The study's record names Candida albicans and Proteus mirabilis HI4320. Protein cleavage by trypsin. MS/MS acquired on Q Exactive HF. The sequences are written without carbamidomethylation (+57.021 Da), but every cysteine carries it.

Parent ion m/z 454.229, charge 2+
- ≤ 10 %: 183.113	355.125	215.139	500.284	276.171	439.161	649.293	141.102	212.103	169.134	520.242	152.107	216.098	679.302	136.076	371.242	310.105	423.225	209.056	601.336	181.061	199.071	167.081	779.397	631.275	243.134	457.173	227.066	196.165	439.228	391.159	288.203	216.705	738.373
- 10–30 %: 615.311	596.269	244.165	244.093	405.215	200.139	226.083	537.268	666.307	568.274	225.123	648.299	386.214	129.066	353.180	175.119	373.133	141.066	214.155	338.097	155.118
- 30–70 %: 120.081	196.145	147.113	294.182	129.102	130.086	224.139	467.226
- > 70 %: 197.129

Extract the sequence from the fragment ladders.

Given a precursor m/z of 454.229 and a charge of 2+, the neutral mass equals 906.443 Da.

y ladder, read from the C-terminal end, beginning with water plus a proton (19.018):
y1 147.113: +128.095 = K
y2 294.182: +147.069 = F
y3 423.225: +129.043 = E
y4 537.268: +114.043 = N
y5 666.307: +129.039 = E
y6 779.397: +113.090 = L/I
Subtracting the last y ion from MH+: 128.05 = Q

Calculated mass 906.445 Da; matched peptide QLENEFK. Caveat: nothing in these steps tells L from I.

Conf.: 99%
Peak assignments: imm(F) 120.081, y1 147.113, y2 294.182, y1-18 129.102, y1-17 130.086, b2-18 224.139, b4-18 467.226, b5-18 596.269, EN internal 244.093, y3-18 405.215, EN-18 internal 226.083, y4 537.268, y5 666.307, b2-17 225.123, y5-18 648.299, b3-18 353.180, ENE internal 373.133, a2 214.155, ENE-18 internal 355.125, LE-28 internal 215.139, y2-18 276.171, y4-17 520.242, EN-28 internal 216.098, y3 423.225, y6 779.397, LE internal 243.134, NEF internal 391.159